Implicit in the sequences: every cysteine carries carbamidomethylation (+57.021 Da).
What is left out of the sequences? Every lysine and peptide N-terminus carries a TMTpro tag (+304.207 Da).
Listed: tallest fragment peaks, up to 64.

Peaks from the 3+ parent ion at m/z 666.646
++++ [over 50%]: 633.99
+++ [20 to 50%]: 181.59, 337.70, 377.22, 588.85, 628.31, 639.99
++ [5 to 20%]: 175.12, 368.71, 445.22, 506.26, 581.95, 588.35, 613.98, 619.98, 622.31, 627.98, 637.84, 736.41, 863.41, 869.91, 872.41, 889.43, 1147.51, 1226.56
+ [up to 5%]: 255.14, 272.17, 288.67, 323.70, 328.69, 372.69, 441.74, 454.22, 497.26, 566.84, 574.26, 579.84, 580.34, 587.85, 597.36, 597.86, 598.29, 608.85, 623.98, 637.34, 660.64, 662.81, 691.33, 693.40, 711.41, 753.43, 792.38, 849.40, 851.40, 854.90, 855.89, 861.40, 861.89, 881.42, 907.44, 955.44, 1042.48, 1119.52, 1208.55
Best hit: SRGS[+79.9663]PSSYTSASSSPR, 0.75; alternatively S[+79.9663]RGSPSSYTSASSSPR, 0.10; alternatively RDES[+79.9663]DEEPPRVER, 0.05
Observed mass: 1996.916 Da
Matched peaks (best match):
* 175.12 = y1+
* 272.17 = y2+
* 691.33 = y7+
* 792.38 = y8+
* 955.44 = y9+
* 1042.48 = y10+
* 1226.56 = y12+
* 255.14 = y2-NH3+
* 1208.55 = y12-H2O+
* 337.70 = b4-H3PO4++
* 851.40 = b5-H2O+
* 863.41 = b15-H3PO4++
* 633.99 = precursor-H3PO4+++
* 660.64 = precursor-H2O+++

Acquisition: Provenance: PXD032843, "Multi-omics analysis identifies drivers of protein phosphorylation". organism=Mus musculus. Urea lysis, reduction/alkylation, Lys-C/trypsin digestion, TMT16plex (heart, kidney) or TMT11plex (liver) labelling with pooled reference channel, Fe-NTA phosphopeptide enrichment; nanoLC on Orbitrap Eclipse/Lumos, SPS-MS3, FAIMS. Recorded for this sample: strain: Collaborative Cross strains (mixed in multiplex); material: heart; treatment: fasted 6 hours; extract: Fe-NTA phosphopeptide enrichment; multiplexed samples: male and female mice of 58 Collaborative Cross strains plus pooled reference. The peptides come from proteins digested with trypsin. Note that fragmentation was by HCD.